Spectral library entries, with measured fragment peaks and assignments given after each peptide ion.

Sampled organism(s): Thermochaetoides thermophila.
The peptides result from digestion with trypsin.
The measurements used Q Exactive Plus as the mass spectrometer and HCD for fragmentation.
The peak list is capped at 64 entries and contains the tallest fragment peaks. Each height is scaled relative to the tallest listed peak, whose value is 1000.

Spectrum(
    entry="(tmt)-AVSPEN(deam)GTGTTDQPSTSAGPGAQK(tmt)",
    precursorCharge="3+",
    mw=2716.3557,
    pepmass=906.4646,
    data=[(101.071, 93, "immonium Q"), (110.071, 126), (157.097, 89, "int(SP-CO)"), (167.081, 84, "int(SP-H2O)"), (173.468, 652), (175.119, 123), (185.092, 134, "int(SP)"), (207.113, 153), (230.170, 325, "intact tag"), (235.108, 141), (242.113, 91), (268.129, 121), (301.207, 92, "b1"), (345.139, 71, "int(TDQ)"), (365.227, 292, "y5++"), (376.276, 366, "y1"), (393.738, 85, "y6++"), (400.276, 177, "b2"), (413.716, 105), (473.329, 98), (484.748, 75), (487.308, 472, "b3"), (504.335, 320, "y2"), (513.263, 70), (513.764, 82), (565.320, 81), (575.372, 116, "y3"), (614.307, 99), (615.339, 125, "y11++"), (632.393, 214, "y4"), (648.312, 117), (663.321, 66), (689.369, 100), (713.406, 260, "b5"), (729.447, 714, "y5"), (776.370, 97), (786.468, 1000, "y6"), (796.454, 67), (824.968, 74), (828.432, 437, "b6"), (850.374, 73), (850.856, 78), (857.506, 298, "y7"), (877.417, 184), (885.452, 195, "b7"), (901.382, 65), (944.540, 303, "y8"), (949.909, 180), (956.545, 69), (986.501, 232, "b8"), (1025.509, 91, "b9-H2O"), (1043.520, 153, "b9"), (1045.594, 151, "y9"), (1046.583, 83), (1128.551, 95), (1144.565, 146, "b10"), (1171.546, 68), (1189.568, 128), (1229.671, 418, "y11"), (1245.615, 71, "b11"), (1265.606, 96), (1360.644, 300, "b12"), (1488.707, 210, "b13"), (1933.287, 73)]
)
Confidence: secure

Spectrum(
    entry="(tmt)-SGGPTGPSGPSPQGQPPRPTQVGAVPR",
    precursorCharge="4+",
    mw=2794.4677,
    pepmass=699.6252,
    data=[(115.087, 43), (155.082, 58, "int(GP)"), (157.097, 120, "int(VG)"), (167.082, 63, "int(PS-H2O)"), (169.097, 43), (173.467, 153), (175.119, 48, "y1"), (185.092, 85, "int(PS)"), (224.103, 141, "int(GPS-H2O)"), (226.119, 94, "int(PQ)"), (230.170, 106, "intact tag"), (242.113, 64, "int(GPS)"), (255.145, 82, "y2-NH3"), (272.172, 60, "y2"), (306.171, 100), (317.203, 39, "b1"), (334.682, 92), (376.276, 51), (411.200, 64, "int(PQGQ)"), (417.719, 47), (426.723, 46), (431.246, 215, "b3"), (469.298, 60), (516.299, 102), (544.366, 38), (562.313, 118, "y16+++"), (565.318, 74), (585.318, 47), (601.352, 98, "a5"), (611.337, 45, "b5-H2O"), (629.347, 357, "b5"), (629.861, 45), (637.871, 362, "y12++"), (658.373, 61, "a6"), (661.297, 46), (663.316, 65), (668.356, 93, "b6-H2O"), (684.389, 95), (686.368, 628, "b6"), (704.379, 41), (730.411, 316, "y14++"), (785.931, 51, "y15-NH3++"), (794.442, 151, "y15++"), (834.465, 63), (842.460, 83, "a8"), (842.967, 1000, "y16++"), (870.454, 167, "b8"), (886.483, 219, "y17++"), (899.477, 44, "a9"), (909.467, 56, "b9-H2O"), (924.526, 65, "y9"), (926.003, 48, "y18-H2O++"), (926.506, 70, "y18-H2O++ isotope"), (927.476, 235, "b9"), (935.010, 651, "y18++"), (963.521, 271, "y19++"), (998.027, 38, "y20-H2O++"), (998.532, 57, "y20-NH3++"), (1007.038, 198, "y20++"), (1084.570, 47), (1086.567, 41), (1091.474, 45), (1111.565, 38, "b11"), (1257.712, 80, "y12-NH3")]
)
Confidence: secure

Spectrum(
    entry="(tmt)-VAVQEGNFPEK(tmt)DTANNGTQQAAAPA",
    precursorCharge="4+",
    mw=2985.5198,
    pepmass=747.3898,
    data=[(110.071, 50), (120.081, 274, "immonium F"), (136.076, 63), (141.102, 43), (169.097, 72, "y2-H2O"), (173.470, 102), (175.119, 48), (187.108, 1000, "y2"), (200.103, 43, "int(QA)"), (219.123, 80), (230.170, 160, "intact tag"), (240.098, 45), (248.181, 299), (257.125, 44, "int(QQ)"), (258.145, 73, "y3"), (272.113, 57), (314.205, 60), (329.239, 66, "b1"), (343.209, 114), (376.276, 70), (378.726, 41), (392.222, 73), (400.276, 160, "b2"), (472.241, 79), (473.328, 112), (499.345, 302, "b3"), (516.299, 56), (537.793, 195), (559.285, 55), (572.361, 62), (614.898, 46), (617.746, 57), (617.947, 51), (618.145, 55), (627.404, 227, "b4"), (650.358, 62), (672.368, 51), (684.394, 63), (704.125, 45), (756.449, 131, "b5"), (757.379, 40, "y8"), (763.908, 86), (764.157, 65), (812.448, 44), (813.470, 114, "b6"), (829.474, 56, "b11++"), (846.423, 101), (853.459, 40), (886.987, 111, "b12++"), (899.522, 47, "a7"), (927.512, 376, "b7"), (937.507, 70, "b13++"), (943.476, 156), (973.029, 92, "b14++"), (975.518, 47), (1030.050, 87, "b15++"), (1046.586, 40, "a8"), (1074.582, 107, "b8"), (1087.071, 87, "b16++"), (1115.583, 49, "b17++"), (1144.098, 42), (1157.597, 83, "b18-NH3++"), (1166.107, 68, "b18++"), (1230.134, 51, "b19++")]
)
Confidence: secure

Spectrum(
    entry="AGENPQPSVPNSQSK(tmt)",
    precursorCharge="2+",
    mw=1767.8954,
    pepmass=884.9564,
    data=[(115.087, 54), (167.081, 25, "int(PS-H2O)"), (173.463, 29), (173.472, 35), (175.119, 25), (185.092, 27, "int(PS)"), (198.124, 45, "int(PQ-CO)"), (212.103, 24, "int(NP)"), (226.119, 271, "int(PQ)"), (230.170, 75, "intact tag"), (244.093, 40, "int(EN)"), (248.181, 52), (258.108, 40, "b3"), (262.184, 19), (266.150, 32, "int(PSV-H2O)"), (278.113, 17), (284.160, 26, "int(PSV)"), (297.156, 17), (301.114, 39, "int(GEN)"), (306.109, 27), (323.135, 24), (327.130, 26), (340.161, 28, "int(NPQ)"), (355.125, 19, "b4-NH3"), (372.152, 85, "b4"), (376.276, 74, "y1"), (392.193, 17), (410.204, 17, "int(PQPS)"), (445.251, 62), (452.177, 39, "b5-NH3"), (463.308, 82, "y2"), (469.204, 58, "b5"), (483.220, 21), (486.231, 30), (491.261, 30), (509.274, 18, "int(PQPSV)"), (580.237, 67, "b6-NH3"), (586.827, 65, "y9++"), (591.368, 38, "y3"), (597.264, 67, "b6"), (678.399, 72, "y4"), (681.868, 20), (699.385, 20, "y11++"), (734.390, 34), (756.868, 39), (792.445, 38, "y5"), (803.413, 17), (816.404, 24), (850.913, 19), (853.416, 90), (871.481, 32, "y6-H2O"), (872.475, 45, "y6-NH3"), (888.496, 47), (889.495, 1000, "y6"), (896.445, 22), (988.565, 71, "y7"), (1075.601, 63, "y8"), (1077.554, 17), (1154.639, 25, "y9-H2O"), (1155.626, 32, "y9-NH3"), (1171.650, 24), (1172.649, 563, "y9"), (1283.684, 24, "y10-NH3"), (1397.762, 28, "y11")]
)
Confidence: secure